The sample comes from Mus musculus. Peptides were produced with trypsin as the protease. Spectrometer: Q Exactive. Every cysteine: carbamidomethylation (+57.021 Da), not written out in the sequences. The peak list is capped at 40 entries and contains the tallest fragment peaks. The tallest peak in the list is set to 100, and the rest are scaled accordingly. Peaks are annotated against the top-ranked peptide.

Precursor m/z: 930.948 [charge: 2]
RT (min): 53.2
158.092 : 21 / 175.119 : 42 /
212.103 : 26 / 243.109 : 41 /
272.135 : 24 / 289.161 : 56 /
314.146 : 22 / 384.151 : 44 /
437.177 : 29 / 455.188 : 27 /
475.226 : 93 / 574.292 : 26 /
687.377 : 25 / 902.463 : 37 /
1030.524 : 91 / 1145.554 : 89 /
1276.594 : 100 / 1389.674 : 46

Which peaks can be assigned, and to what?
y1 175.119 | y2 289.161 | y4 475.226 | y5 574.292 | y6 687.377 | y8 902.463 | y10 1030.524 | y11 1145.554 | y12 1276.594 | y13 1389.674 | y1-NH3 158.092 | y2-NH3 272.135 | b3-H2O 212.103 | b5-NH3 384.151 | b6-NH3 455.188 | int. AGN 243.109 | int. AGNA 314.146

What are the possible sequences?
GTAGNALMDGASQLVGENR
Confidence: confident

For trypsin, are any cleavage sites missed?
There are none.

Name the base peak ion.
The ion y12 gives the peak at m/z 1276.594; it corresponds to the last 12 residues (MDGASQLVGENR), charge 1+.

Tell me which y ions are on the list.
y1, y2, y4, y5, y6, y8, y10, y11, y12 and y13.

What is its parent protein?
Fibrinogen beta chain (Fgb, Q8K0E8), residues 367 to 385.